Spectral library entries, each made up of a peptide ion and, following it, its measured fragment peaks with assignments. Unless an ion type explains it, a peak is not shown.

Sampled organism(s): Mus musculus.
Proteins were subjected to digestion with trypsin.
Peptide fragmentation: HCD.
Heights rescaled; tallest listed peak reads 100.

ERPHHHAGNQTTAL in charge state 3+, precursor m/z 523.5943
101.071 [16] (immonium Q)
102.055 [8] (a1)
110.072 [28] (immonium H)
132.102 [100] (y1)
145.097 [15] (int. TA-CO)
173.092 [17] (int. TA)
203.139 [66] (y2)
243.108 [6] (int. NQ)
269.125 [27] (b2-NH3)
286.151 [30] (b2)
346.165 [6] (int. HHA)
397.694 [19] (b6++)
433.213 [19] (b7++)
509.738 [15] (b9-H2O++)
518.744 [66] (b9++)
520.264 [33] (b4)
573.771 [26] (b10-H2O++)
582.773 [64] (b10++)
624.292 [52] (b11-H2O++)
629.327 [7] (y6-H2O)
633.300 [8] (b11++)
657.320 [47] (b5)
674.814 [43] (b12-H2O++)
683.822 [15] (b12++)
710.332 [14] (b13-H2O++)
794.379 [20] (b6)
Posterior probability: 99%